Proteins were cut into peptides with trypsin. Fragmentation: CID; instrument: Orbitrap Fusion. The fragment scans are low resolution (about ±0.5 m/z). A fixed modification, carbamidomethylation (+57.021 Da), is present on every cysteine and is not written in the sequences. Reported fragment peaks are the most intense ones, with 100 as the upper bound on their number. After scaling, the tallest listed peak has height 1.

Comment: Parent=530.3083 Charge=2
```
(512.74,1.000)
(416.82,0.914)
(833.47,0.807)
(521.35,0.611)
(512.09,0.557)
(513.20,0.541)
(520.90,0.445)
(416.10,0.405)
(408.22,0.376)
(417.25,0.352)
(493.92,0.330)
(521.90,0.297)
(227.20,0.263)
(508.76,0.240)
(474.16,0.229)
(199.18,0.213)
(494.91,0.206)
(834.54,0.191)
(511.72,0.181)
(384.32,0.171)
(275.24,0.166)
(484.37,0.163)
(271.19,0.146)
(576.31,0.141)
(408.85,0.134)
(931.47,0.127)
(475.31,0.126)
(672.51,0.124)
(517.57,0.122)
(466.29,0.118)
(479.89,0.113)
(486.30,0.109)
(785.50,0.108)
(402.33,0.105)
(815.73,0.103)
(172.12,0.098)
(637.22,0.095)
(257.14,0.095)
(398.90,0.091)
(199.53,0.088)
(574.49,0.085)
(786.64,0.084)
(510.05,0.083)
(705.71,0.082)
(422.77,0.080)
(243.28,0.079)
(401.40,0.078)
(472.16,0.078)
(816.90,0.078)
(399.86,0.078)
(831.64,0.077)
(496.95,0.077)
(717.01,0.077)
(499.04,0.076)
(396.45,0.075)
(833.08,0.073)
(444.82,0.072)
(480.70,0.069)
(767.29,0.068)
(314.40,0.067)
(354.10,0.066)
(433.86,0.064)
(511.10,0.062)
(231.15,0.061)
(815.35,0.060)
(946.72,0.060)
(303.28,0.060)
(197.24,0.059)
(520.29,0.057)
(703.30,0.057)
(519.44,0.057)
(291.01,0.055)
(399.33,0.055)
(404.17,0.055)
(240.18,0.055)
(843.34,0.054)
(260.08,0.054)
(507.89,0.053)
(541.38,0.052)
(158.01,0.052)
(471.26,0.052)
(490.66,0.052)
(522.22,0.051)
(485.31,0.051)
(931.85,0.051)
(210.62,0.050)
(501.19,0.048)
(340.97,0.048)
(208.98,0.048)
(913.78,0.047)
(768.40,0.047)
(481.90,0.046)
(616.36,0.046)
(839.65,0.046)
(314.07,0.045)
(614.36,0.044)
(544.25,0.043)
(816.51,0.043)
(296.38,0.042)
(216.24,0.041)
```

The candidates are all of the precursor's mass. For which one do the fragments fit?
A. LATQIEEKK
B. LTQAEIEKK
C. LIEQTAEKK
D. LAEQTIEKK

The peptide is LIEQTAEKK (C).

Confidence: 99%
Fragment assignments: 199.18 = a2, 227.20 = b2, 257.14 = y2-H2O, 275.24 = y2, 466.29 = b4-H2O, 475.31 = y4, 484.37 = b4, 485.31 = b4 13C, 521.35 = prec-H2O(2+), 576.31 = y5, 785.50 = b7, 833.47 = y7, 834.54 = y7 13C